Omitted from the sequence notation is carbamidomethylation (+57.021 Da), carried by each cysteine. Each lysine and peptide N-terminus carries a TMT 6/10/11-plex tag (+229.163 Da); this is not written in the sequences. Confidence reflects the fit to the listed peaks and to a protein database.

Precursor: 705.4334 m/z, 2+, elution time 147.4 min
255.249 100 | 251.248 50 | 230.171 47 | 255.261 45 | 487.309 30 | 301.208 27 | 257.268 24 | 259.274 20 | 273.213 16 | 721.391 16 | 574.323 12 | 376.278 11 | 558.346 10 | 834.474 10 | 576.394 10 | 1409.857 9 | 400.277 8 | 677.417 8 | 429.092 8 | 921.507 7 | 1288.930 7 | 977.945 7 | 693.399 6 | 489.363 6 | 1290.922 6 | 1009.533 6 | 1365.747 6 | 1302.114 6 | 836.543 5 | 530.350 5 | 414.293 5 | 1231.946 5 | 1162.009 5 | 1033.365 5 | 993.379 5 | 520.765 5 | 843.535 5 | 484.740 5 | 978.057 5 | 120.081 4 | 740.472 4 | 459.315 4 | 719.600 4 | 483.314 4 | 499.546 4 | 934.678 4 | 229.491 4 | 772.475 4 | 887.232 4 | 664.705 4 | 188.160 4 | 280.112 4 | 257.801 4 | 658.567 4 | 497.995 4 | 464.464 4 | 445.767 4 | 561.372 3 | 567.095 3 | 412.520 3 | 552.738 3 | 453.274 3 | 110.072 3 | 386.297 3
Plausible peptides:
1. ALCFLSLK, 99%
Modified residues: only the fixed ones | Calculated mass: 1408.8518 Da | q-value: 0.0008 | Neutral mass: 1408.852 Da | Residues whose order the peaks leave open: none
Marked peaks: 120.08 = imm. F; 230.17 = tag ion; 273.21 = a1; 301.21 = b1; 376.28 = y1; 386.30 = a2; 414.29 = b2; 489.36 = y2; 574.32 = b3; 576.39 = y3; 693.40 = a4; 721.39 = b4; 834.47 = b5; 836.54 = y5; 921.51 = b6; 1409.86 = p

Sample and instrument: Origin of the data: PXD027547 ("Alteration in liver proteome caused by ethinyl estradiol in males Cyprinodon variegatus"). The origin of the sample is Cyprinodon variegatus. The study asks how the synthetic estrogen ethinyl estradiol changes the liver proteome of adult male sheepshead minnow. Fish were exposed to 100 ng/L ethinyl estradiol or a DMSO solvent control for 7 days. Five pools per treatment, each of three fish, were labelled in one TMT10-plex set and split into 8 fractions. The protease here was trypsin. MS/MS acquired on LTQ Orbitrap Elite.